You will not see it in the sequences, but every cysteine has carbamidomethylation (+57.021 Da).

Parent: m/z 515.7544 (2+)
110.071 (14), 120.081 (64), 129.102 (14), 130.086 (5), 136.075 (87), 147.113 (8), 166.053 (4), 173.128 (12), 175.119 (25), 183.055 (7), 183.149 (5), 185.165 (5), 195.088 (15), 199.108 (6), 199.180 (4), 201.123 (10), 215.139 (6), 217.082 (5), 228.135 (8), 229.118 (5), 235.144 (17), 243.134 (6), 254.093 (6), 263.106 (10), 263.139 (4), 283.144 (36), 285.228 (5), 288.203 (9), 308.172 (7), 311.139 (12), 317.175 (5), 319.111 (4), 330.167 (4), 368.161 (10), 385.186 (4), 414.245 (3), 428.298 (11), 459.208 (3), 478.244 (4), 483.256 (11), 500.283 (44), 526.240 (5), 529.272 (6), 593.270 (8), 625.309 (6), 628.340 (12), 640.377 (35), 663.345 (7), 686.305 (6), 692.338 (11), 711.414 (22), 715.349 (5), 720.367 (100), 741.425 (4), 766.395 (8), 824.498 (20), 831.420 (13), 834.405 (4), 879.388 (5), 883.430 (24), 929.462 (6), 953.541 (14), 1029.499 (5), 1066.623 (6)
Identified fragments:
120.081 imm. F
136.075 imm. Y
175.119 y1
201.123 internal-ID-CO
229.118 internal-ID
283.144 a2
311.139 b2
368.161 b3
483.256 y4-NH3
500.283 y4
663.345 y5
720.367 y6
883.430 y7
Plausible peptides:
- FYGYPIDR, probability 99%
PTMs: none; Formula: C50H67N11O13; Monoisotopic mass: 1029.4920 Da; Mass error: +2.2 ppm; Intensity explained: 51%; Cleavages seen: 5 of 7; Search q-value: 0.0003; Precursor neutral mass: 1029.494 Da; Stretches of unproven order: P5-D7

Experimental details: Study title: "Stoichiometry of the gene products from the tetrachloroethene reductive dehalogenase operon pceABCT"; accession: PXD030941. The protein sample was treated with trypsin for digestion. Instrument: Orbitrap Exploris 480.